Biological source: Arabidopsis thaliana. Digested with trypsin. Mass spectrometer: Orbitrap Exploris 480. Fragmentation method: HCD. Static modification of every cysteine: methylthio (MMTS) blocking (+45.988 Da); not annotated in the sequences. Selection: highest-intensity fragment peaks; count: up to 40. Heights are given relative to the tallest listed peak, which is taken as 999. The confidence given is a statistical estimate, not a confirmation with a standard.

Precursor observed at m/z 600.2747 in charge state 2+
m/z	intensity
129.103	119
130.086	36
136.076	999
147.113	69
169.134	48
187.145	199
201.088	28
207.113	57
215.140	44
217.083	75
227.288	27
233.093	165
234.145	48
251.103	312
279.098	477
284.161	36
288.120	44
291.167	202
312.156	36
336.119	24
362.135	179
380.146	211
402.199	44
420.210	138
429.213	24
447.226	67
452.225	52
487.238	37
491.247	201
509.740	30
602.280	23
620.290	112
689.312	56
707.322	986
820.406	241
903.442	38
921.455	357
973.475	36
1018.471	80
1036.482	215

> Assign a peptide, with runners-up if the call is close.
YDTISEAEGSK - 0.99

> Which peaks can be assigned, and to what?
147.113 is y1 | 234.145 is y2 | 291.167 is y3 | 420.210 is y4 | 491.247 is y5 | 620.290 is y6 | 707.322 is y7 | 820.406 is y8 | 921.455 is y9 | 1036.482 is y10 | 279.098 is b2 | 380.146 is b3 | 129.103 is y1-18 | 130.086 is y1-17 | 402.199 is y4-18 | 602.280 is y6-18 | 689.312 is y7-18 | 903.442 is y9-18 | 452.225 is y9-18^2 | 1018.471 is y10-18 | 509.740 is y10-18^2 | 362.135 is b3-18 | 251.103 is a2 | 187.145 is TI-28 internal | 201.088 is EA internal | 215.140 is TI internal | 217.083 is DT internal | 288.120 is SEA internal | 136.076 is imm Y

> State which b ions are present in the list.
b2 and b3.